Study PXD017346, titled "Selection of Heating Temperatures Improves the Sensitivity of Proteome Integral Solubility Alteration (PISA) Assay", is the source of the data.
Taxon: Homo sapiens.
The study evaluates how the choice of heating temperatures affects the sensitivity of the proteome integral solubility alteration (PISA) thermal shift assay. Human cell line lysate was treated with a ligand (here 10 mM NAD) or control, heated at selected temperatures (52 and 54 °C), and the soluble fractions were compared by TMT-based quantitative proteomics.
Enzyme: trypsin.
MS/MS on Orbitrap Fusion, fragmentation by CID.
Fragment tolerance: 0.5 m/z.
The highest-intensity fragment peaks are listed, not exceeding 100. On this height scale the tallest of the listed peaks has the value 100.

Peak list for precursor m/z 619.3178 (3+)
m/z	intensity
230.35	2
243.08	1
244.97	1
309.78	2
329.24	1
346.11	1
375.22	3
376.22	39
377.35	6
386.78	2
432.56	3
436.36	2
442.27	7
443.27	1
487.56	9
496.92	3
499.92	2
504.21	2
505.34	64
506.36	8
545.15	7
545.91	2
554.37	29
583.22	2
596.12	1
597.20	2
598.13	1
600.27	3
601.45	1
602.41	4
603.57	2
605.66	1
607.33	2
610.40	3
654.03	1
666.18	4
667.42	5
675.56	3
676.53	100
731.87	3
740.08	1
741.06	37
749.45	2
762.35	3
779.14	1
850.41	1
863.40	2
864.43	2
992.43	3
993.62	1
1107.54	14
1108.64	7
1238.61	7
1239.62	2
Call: (tmt)-VIC(cam)C(cam)TEDMLEK(tmt) [firm]
Modified residues: a TMT 6/10/11-plex tag on the N-terminus, carbamidomethylation on C3, carbamidomethylation on C4 and a TMT 6/10/11-plex tag on K11
Calculated monoisotopic mass: 1854.9295 Da
Error: +1.1 ppm
Intensity explained: 86%
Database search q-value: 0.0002
Species: Homo sapiens
Precursor neutral mass: 1854.932 Da
Annotated peaks:
mz,ion
676.53,b9++
505.34,y2
376.22,y1
741.06,b10++
554.37,b7++
1107.54,b7
506.36,y2 M+1
1238.61,b8
442.27,b2
545.15,b7-H2O++
1108.64,b7 M+1
377.35,y1 M+1
667.42,b9-H2O++
602.41,b3
731.87,b10-H2O++
992.43,b6
762.35,b4
496.92,b6++
375.22,y4++
864.43,y5
863.40,b5
749.45,y4
1239.62,b8 M+1
603.57,b3 M+1
329.24,b1
443.27,b2 M+1